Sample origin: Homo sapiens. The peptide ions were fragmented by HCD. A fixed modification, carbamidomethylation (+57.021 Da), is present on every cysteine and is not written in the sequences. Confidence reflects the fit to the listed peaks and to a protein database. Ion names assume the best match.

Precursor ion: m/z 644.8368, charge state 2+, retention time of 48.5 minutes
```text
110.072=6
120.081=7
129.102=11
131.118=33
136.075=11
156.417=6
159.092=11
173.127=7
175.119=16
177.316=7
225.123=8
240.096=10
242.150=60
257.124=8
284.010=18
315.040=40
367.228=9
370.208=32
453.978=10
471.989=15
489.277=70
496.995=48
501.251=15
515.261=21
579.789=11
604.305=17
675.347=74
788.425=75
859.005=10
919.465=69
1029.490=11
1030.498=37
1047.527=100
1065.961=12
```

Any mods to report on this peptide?
The answer is no.

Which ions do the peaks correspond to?
175.119: y1 | 489.277: y4 | 604.305: y5 | 675.347: y6 | 788.425: y7 | 919.465: y8 | 1047.527: y9 | 242.150: b2 | 370.208: b3 | 501.251: b4 | 1030.498: y9-NH3 | 515.261: y9-H2O 2+ | 225.123: b2-NH3 | 257.124: internal QQ

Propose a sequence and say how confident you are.
IQQMLADSINR
Conf.: secure
Could also be: none close